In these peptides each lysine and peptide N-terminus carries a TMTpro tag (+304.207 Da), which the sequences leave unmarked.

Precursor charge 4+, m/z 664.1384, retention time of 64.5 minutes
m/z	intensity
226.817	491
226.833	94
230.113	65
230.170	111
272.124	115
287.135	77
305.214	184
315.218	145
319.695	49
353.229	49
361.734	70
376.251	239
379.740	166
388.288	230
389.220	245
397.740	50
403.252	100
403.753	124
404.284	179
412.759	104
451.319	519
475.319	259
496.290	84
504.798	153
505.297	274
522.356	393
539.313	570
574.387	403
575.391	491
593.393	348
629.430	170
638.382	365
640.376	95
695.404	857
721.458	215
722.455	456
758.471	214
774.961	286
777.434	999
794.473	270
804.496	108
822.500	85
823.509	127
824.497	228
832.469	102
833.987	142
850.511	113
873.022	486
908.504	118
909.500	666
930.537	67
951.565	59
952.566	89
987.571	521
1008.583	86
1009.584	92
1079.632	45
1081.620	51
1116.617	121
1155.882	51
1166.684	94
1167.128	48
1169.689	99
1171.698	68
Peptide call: AYVGVDPVKEPIPVRPTAH
Probability correct: 99%
Matched intensity: 50%
Assigned peaks:
m/z 777.434: y7
m/z 695.404: b4
m/z 909.500: b6
m/z 539.313: b2
m/z 987.571: y9
m/z 873.022: y13^2
m/z 638.382: b3
m/z 774.961: y11^2
m/z 794.473: b5
m/z 389.220: y7^2
m/z 376.251: b1
m/z 824.497: y12^2
m/z 758.471: internal PVKE
m/z 305.214: intact tag
m/z 629.430: internal PVK
m/z 504.798: y16^4
m/z 833.987: b10^2
m/z 1116.617: y10
m/z 272.124: internal GVD
m/z 1008.583: y16^2
m/z 930.537: y14^2
m/z 353.229: internal PVR

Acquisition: Protease used: trypsin. Which instrument? Orbitrap Fusion Lumos.